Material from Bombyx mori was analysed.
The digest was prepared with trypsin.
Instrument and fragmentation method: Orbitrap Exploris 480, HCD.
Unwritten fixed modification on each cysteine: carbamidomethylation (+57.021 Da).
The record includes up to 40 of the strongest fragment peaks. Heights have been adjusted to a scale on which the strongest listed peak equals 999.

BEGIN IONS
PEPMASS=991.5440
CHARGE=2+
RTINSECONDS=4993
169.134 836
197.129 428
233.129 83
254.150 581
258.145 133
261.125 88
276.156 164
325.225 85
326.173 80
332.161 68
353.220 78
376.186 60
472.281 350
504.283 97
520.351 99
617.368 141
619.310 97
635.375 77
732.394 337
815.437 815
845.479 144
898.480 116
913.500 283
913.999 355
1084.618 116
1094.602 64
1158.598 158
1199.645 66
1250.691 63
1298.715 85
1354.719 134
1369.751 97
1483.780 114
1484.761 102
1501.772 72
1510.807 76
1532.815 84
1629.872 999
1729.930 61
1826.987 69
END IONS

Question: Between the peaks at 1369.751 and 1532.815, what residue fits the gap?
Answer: Gap of 163.064 observed, consistent with residue mass 163.063 for tyrosine (Y).

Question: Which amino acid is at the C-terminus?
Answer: Lysine (K)

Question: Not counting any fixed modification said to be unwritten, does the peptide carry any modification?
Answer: No modifications to list.

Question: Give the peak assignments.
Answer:
y2 +EK	276.156
y4 +PV	472.281
y6 +PY	732.394
y9 +RPV	1084.618
y10 +D	1199.645
y11 +V	1298.715
y12 +A	1369.751
y13 +Y	1532.815
y14 +P	1629.872
y14++	815.437
y16++ +PV	913.500
b3 +GVP	254.150
b4 +V	353.220
b12	1250.691
b14 +PY	1510.807
y2-H2O	258.145
a4	325.225
VP-CO internal	169.134
VP internal	197.129
PY-CO internal	233.129
PY internal	261.125
PVE internal	326.173
PYA internal	332.161
y16++ isotope	913.999

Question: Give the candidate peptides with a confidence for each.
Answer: GVPVPYAVDRPVPYPVEK, probability 99%

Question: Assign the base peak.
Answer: The ion y14 gives the peak at m/z 1629.872; it corresponds to the last 14 residues (PYAVDRPVPYPVEK), charge 1+.

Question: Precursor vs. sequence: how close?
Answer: The error is +3.1 ppm, given a calculated m/z of 991.5409.